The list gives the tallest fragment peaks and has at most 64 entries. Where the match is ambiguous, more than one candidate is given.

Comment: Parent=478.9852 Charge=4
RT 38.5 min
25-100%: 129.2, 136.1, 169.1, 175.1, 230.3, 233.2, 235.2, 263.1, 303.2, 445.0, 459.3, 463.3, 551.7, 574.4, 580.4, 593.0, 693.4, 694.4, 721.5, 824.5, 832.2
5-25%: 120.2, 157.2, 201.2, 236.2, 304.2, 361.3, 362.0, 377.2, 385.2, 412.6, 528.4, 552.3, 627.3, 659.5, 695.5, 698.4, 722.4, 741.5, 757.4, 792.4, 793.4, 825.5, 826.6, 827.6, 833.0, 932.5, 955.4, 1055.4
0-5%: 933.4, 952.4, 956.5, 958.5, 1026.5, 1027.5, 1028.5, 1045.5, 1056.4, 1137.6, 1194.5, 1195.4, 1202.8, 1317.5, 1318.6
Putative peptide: M[Oxidation]LGNGRLEAMCFDGVKR [0.98]
Modified residues: oxidation on M1
Chemical formula: C79H133N25O24S3
Precursor mass error: -0.0 ppm
Matched intensity: 41%
Bonds covered: 10 of 16
Source protein: Eukaryotic translation initiation factor 1A, X-chromosomal (Eif1ax, Q8BMJ3)
Neutral mass: 1911.912 Da
Stretches of unproven order: M1-L2, G3-N4, G5-E8, G14-V15
Peak annotations: y1+ +R (175.1); y2+ +K (303.2); y4+ +GV (459.3); y4++ (230.3); y5+ +D (574.4); y6+ +F (721.5); y6++ (361.3); y7+ +C (824.5); y7++ (412.6); y8+ +M (955.4); y9+ +A (1026.5); y13++ (741.5); y15+++ +GN (551.7); b9+ (958.5); b16+++ (580.4); y1-H2O+ (157.2); y10-H2O+ (1137.6); b6-H2O+ (627.3); a2+ (233.2); immonium F (120.2); y6+ iso1 (722.4); y7+ iso1 (825.5); y8+ iso1 (956.5)

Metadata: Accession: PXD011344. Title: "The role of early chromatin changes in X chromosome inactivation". Organism of origin: Mus musculus. Conditions of this sample: strain: TX1072 female embryonic stem cell line or derived clone; material: embryonic stem cell nuclear extract; extract: anti-FLAG immunoprecipitation, on-bead digest. The enzyme used for digestion was trypsin. Tandem mass spectra were obtained on Orbitrap Fusion by means of HCD fragmentation. Fragments were measured at unit resolution, so match them within 0.5 m/z.